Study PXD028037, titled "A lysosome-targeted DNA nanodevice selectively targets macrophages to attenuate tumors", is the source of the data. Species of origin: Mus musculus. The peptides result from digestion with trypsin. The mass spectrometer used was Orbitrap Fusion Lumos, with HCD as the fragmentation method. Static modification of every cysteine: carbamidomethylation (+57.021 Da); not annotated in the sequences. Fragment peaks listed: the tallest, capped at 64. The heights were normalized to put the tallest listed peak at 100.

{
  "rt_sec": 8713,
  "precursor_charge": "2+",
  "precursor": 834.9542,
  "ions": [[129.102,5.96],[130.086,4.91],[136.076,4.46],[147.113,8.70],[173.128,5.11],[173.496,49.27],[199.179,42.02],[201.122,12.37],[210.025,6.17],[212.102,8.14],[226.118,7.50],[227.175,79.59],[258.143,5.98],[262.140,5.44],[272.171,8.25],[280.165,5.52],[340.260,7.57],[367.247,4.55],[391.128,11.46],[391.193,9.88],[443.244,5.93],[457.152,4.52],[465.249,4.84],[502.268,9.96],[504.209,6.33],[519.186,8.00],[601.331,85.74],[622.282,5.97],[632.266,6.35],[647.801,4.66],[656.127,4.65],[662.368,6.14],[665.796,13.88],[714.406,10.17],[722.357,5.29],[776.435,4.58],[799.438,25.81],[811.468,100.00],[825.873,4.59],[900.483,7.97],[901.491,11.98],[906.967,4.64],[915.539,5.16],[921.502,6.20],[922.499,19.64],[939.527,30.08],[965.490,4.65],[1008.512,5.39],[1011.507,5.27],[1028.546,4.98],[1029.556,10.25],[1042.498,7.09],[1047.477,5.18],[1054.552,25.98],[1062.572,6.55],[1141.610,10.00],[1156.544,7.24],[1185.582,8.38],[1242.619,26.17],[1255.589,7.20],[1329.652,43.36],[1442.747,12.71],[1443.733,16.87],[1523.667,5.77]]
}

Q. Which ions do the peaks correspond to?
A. 391.193 -> y3, 601.331 -> y5, 714.406 -> y6, 811.468 -> y7, 939.527 -> y8, 1054.552 -> y9, 1185.582 -> y10, 1242.619 -> y11, 1329.652 -> y12, 1442.747 -> y13, 227.175 -> b2, 340.260 -> b3, 921.502 -> y8-H2O, 922.499 -> y8-NH3, 199.179 -> a2, 173.128 -> internal-IS-CO, 201.122 -> internal-IS, 226.118 -> internal-QP, 258.143 -> internal-ISG, 367.247 -> internal-PLR, 391.128 -> internal-SGMD

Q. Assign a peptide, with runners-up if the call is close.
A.
1. LLISGMDQPLPLRTD: 0.99

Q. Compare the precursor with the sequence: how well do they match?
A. Using the theoretical m/z of 834.9531, one obtains an error of +1.3 ppm.

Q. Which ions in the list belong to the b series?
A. b2 and b3.